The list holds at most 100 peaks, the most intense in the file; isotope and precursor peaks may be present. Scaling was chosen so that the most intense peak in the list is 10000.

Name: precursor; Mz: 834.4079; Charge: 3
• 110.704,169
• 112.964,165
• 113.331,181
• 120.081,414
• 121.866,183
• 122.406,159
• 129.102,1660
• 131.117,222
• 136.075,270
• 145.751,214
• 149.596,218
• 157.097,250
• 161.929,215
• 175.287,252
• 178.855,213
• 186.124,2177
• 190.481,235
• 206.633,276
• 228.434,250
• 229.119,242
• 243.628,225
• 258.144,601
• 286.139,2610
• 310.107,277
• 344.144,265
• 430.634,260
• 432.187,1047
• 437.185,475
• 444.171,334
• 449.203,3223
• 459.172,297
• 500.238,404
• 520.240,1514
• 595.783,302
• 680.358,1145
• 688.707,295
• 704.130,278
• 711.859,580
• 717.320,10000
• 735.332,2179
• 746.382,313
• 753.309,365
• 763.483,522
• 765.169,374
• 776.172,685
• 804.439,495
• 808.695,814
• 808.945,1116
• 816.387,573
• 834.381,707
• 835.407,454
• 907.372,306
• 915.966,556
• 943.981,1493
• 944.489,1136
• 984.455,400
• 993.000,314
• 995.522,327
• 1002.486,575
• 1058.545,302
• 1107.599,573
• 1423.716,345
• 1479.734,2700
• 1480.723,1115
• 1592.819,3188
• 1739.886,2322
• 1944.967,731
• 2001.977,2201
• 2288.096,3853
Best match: GVDDLDFFIGDEAIEK[Carbamidomethyl]PTYATK (prob. 25%); or GVDDLDFFIGDEAIE[Carbamidomethyl]KPTYATK (prob. 10%)
Precursor neutral mass: 2500.202 Da
Identified fragments (top candidate): 120.08 imm(F), 129.10 a2, 136.08 imm(Y), 157.10 b2, 286.14 int IGD, 344.14 int DDL, 459.17 int DDLD, 500.24 b5, 680.36 y6, 711.86 y12 2+, 943.98 y16 2+, 944.49 y16 2+ isotope, 1107.60 y9, 1479.73 y13, 1592.82 y14, 1739.89 y15, 2001.98 y17

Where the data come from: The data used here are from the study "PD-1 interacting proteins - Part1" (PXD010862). Biological source: Mus musculus. Recorded for this sample: material: CD4+ effector T cells; extract: Strep-Tactin affinity purification of PD-1 complexes. Peptides were generated by digestion with trypsin. Instrument = Orbitrap Fusion Lumos. Peaks come from MaxQuant's processed lists, in which most multiply charged fragments are given as 1+.